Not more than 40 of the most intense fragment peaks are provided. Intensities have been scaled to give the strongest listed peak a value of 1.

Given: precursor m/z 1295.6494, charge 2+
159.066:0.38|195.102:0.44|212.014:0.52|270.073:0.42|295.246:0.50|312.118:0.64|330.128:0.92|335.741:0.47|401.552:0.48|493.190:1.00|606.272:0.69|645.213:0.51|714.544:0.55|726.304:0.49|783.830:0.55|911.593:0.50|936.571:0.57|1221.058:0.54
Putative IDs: unidentified
Measured neutral mass: 2589.284 Da

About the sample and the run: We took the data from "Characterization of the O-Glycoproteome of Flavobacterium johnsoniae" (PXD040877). Sampled organism(s): Flavobacterium johnsoniae UW101. Enzyme used for proteolysis: trypsin. Spectra from Orbitrap Fusion Lumos.